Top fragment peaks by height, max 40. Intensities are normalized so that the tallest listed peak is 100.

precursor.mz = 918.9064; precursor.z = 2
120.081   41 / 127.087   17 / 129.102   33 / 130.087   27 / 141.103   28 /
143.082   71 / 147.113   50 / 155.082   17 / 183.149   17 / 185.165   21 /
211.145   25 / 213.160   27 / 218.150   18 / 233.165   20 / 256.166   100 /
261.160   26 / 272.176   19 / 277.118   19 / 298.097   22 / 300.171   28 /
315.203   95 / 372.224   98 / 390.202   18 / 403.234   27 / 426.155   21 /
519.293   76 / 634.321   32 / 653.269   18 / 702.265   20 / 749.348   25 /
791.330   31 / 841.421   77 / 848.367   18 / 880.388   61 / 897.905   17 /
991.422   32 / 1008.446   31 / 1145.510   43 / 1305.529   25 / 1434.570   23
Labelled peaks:
120.081 → Imm-F
127.087 → internal GP-CO
129.102 → y1-H2O
130.087 → y1-NH3
143.082 → b1
147.113 → y1
155.082 → internal GP
218.150 → y2
233.165 → internal LF-CO
256.166 → b2
261.160 → internal LF
277.118 → internal FE
298.097 → internal C(+57.02)H
315.203 → y3
372.224 → y4
390.202 → internal LFE
403.234 → b3
426.155 → internal C(+57.02)HQ
519.293 → y5
634.321 → y6
653.269 → y11^2+
749.348 → y7
791.330 → y13^2+
880.388 → y8
991.422 → y9-NH3
1008.446 → y9
1145.510 → y10
1305.529 → y11
1434.570 → y12
Best hit: (+43.01)-VLFEC(+57.02)HQMDDFGPAK
Chance of being right: 0.99
Modifications: carbamylation on the N-terminus and carbamidomethylation on C5
Formula: C80H117N21O25S2
Precursor mass error: +0.6 ppm
Cleavages seen: 14 of 14
From protein: Uncharacterized protein KIAA0513 (KIAA0513, O60268)
Organism: Homo sapiens
Precursor neutral mass: 1835.798 Da
Order not shown by the fragments: none

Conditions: The sample derives from Homo sapiens. The sample: clinical group: histologically normal; time: adult; material: monocytes; extract: basic reversed-phase peptide fractionation; method: basic reversed-phase fractionation, LTQ Orbitrap Elite; fraction: 12. The method of fragmentation was HCD.